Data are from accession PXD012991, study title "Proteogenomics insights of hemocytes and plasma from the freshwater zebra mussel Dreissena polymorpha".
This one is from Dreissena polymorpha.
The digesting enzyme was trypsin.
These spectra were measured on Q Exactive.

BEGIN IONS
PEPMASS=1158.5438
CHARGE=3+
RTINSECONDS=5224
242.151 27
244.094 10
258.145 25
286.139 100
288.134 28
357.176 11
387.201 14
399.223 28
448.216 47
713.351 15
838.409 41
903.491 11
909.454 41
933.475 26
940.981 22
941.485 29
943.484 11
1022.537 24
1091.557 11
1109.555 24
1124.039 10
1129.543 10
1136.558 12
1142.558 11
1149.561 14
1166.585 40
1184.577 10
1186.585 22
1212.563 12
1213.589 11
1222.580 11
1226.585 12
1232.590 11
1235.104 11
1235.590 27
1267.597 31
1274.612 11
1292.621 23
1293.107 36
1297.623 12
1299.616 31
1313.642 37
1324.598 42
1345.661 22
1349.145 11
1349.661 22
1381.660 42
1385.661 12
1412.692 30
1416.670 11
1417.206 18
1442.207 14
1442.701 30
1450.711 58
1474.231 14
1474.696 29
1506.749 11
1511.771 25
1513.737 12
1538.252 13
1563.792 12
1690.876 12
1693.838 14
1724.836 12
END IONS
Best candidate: DGLLQDAIDANTLYM[Oxidation]MEIHFGSLAFKDSEGR
Confidence: 50%
Could also be: DGLLQDAIDANTLYMM[Oxidation]EIHFGSLAFKDSEGR (confidence 40%)
These differ only in where the modification sits.
Source protein: Fascin (DPMN_023724, A0A9D4LMM8); Protein's organism: Dreissena polymorpha; Measured neutral mass: 3472.610 Da
Peak identities for the leading candidate: 448.216: y4, 838.409: y7, 909.454: y8, 1022.537: y9, 1109.555: y10, 1166.585: y11, 1313.642: y12, 1450.711: y13, 1563.792: y14, 1124.039: y19++, 1324.598: y23++, 1416.670: y25++, 286.139: b3, 399.223: b4, 713.351: b7, 1226.585: b22++, 1513.737: b27++, 1091.557: y10-H2O, 1149.561: y11-NH3, 1222.580: y21-H2O++, 1292.621: y23-CH4SO++, 1274.612: b23-NH3++, 258.145: a3, 242.151: int(LQ), 244.094: int(QD), 357.176: int(LQD)